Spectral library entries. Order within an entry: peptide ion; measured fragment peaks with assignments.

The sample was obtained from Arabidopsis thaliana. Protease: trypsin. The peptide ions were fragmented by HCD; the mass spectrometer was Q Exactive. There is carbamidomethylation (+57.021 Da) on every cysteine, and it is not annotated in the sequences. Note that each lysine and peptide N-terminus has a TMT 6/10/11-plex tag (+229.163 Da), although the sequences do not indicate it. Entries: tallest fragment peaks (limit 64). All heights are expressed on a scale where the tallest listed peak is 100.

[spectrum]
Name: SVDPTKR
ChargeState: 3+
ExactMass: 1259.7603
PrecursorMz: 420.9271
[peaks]
158.092;2 <y1-NH3>
171.113;2 <int. PT-CO>
173.455;1
175.119;13 <y1>
175.155;1
188.160;1
199.107;1 <int. PT>
230.170;16 <cleaved tag>
266.691;1 <y2++>
289.207;3 <a1>
308.211;1 <y3-H2O++>
317.201;11 <b1>
334.725;2
335.220;1
335.724;2
343.728;7
348.720;1
356.737;7 <y4-H2O++>
357.230;10 <y4-NH3++>
358.227;1
365.240;4
365.741;100 <y4++>
365.789;1
365.823;1
376.275;1
388.276;5 <a2>
398.258;1 <b2-H2O>
415.286;1
416.270;11 <b2>
433.296;3
459.313;10 <int. TK>
472.344;2
487.307;1
501.311;1
513.287;1 <b3-H2O>
515.352;4 <y2-NH3>
528.377;1
529.832;1
530.292;3
531.297;79 <b3>
543.323;1
543.823;2
551.830;2
552.325;5
552.827;6
555.323;2
556.332;3
558.336;3
572.351;5
573.348;11
576.358;10
616.397;6 <y3-NH3>
673.409;2
713.449;1 <y4-NH3>
946.520;1
948.529;1
950.542;1
Reliability: firm

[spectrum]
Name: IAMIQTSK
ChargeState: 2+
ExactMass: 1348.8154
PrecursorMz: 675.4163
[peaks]
136.075;3
173.149;3
173.443;3
173.462;5
175.118;4
175.156;3
176.159;4
186.152;3
188.159;5
229.166;3
230.170;100 <cleaved tag>
248.180;20
315.259;32 <a1>
317.202;2
342.263;2
343.253;42 <b1>
376.275;18 <y1>
386.297;6 <a2>
414.291;44 <b2>
416.247;4
463.308;21 <y2>
473.261;3
488.317;4
517.338;5 <a3>
545.332;51 <b3>
545.429;2
564.355;32 <y3>
618.366;2
630.422;5 <a4>
639.327;2
644.390;2
653.404;5
658.416;33 <b4>
661.381;2
666.396;15
666.907;9 <parent-NH3++>
692.414;39 <y4>
700.407;2
745.481;2
758.489;3
786.475;24 <b5>
788.462;2
804.499;2
805.498;29 <y5>
843.514;3
885.447;2
887.517;11 <b6>
888.972;2
889.484;4
934.013;3
936.536;30 <y6>
974.568;5
989.545;3
990.548;3 <y7-NH3>
992.563;9
1006.577;4
1007.574;59 <y7>
1100.529;2
1120.655;15
1174.674;5
1175.673;7
1190.668;4
1191.688;34
1192.695;70
Reliability: firm

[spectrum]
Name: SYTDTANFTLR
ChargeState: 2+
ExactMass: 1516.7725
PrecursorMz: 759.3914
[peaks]
120.081;26 <Imm-F>
136.075;4 <Imm-Y>
156.112;5
158.092;9 <y1-NH3>
173.452;13
175.119;56 <y1>
175.156;6
186.152;4
187.144;8 <int. TL-CO>
188.159;6
215.139;7 <int. TL>
230.170;71 <cleaved tag>
248.180;4
262.119;5 <int. NF>
271.175;14 <y2-NH3>
287.133;4 <int. TAN>
288.204;8 <y2>
289.206;17 <a1>
317.202;39 <b1>
372.223;8 <y3-NH3>
389.250;6 <y3>
390.192;5
425.711;13
452.270;10 <a2>
480.264;17 <b2>
519.293;5 <y4-NH3>
536.318;9 <y4>
581.315;13 <b3>
607.280;4
633.334;8 <y5-NH3>
695.344;4
696.340;88 <b4>
721.398;11 <y6>
728.379;5
737.383;35
750.388;37 <parent-H2O++>
750.888;37 <parent-H2O++ 13C>
778.419;11
779.390;10
797.389;36 <b5>
822.446;100 <y7>
824.411;4
840.429;6 <a6>
868.425;31 <b6>
937.472;19 <y8>
954.479;6
982.466;58 <b7>
1038.516;22 <y9>
1101.536;6 <a8>
1129.538;18 <b8>
1186.561;7
1201.581;28 <y10>
1212.559;11
1230.583;14 <b9>
1288.620;30
1300.617;4
1315.660;5
1316.635;11
1319.634;8
1342.628;11
1343.638;19
1359.657;36
1360.655;92
1361.659;94
Reliability: firm

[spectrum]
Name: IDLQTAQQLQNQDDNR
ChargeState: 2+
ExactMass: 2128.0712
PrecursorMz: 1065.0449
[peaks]
118.335;6
118.346;3
118.391;6
118.446;4
158.092;3 <y1-NH3>
173.463;3
175.119;16 <y1>
176.159;4
188.160;5
230.170;58 <cleaved tag>
272.134;15 <y2-NH3>
289.161;88 <y2>
315.259;24 <a1>
343.253;31 <b1>
376.273;4
386.298;4
404.188;29 <y3>
458.281;100 <b2>
473.326;4
519.217;8 <y4>
543.371;7 <a3>
571.365;27 <b3>
588.392;4
647.272;7 <y5>
671.430;10 <a4>
699.423;41 <b4>
727.264;4
744.288;6 <y6-NH3>
756.453;6
761.317;14 <y6>
772.470;5
782.462;5 <b5-H2O>
800.472;25 <b5>
843.514;5 <a6>
853.493;7 <b6-H2O>
871.513;23 <b6>
872.331;6
888.537;5
889.372;10 <y7>
971.570;5 <a7>
999.568;24 <b7>
1001.593;12
1002.451;12 <y8>
1003.467;7
1016.598;6
1017.581;4
1033.035;5
1043.035;6
1048.018;8
1056.038;12 <parent-H2O++>
1056.532;58 <parent-NH3++>
1099.623;4 <a8>
1113.499;4 <y9-NH3>
1127.622;21 <b8>
1130.518;11 <y9>
1240.713;11 <b9>
1258.570;10 <y10>
1329.614;14 <y11>
1368.767;5 <b10>
1369.746;5
1430.660;14 <y12>
1558.728;5 <y13>
1559.706;3
1671.785;3
Reliability: firm

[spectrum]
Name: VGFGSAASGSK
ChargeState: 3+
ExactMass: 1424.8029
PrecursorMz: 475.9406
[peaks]
110.071;14
136.075;63
145.060;9
159.076;9
173.457;21
175.119;16
230.170;100 <cleaved tag>
248.180;27
285.694;29
295.178;11 <y4-H2O++>
301.210;12
329.237;12 <b1>
330.191;17
334.220;15
361.212;14
376.275;96 <y1>
386.259;23 <b2>
395.283;14
400.276;35
433.296;63
454.254;22
463.307;51 <y2>
473.329;57
474.283;16
499.343;25
505.328;9 <a3>
520.328;77 <y3>
533.328;24 <b3>
544.327;12
562.339;45
570.387;28
582.380;20
589.347;15 <y4-H2O>
590.350;46 <b4>
600.394;19
602.352;23
607.361;77 <y4>
633.896;11
634.395;33
634.893;36
635.394;37
635.900;48
636.388;28
636.875;14
637.359;11
649.387;28 <a5>
659.373;70 <b5-H2O>
667.435;11
671.377;25
677.381;90 <b5>
683.427;28
689.385;38
701.441;17
702.433;10
720.423;26 <a6>
725.401;9
730.409;10 <b6-H2O>
732.425;9
748.419;67 <b6>
760.425;13
794.487;9
795.504;14
819.456;14 <b7>
1116.663;11
Reliability: firm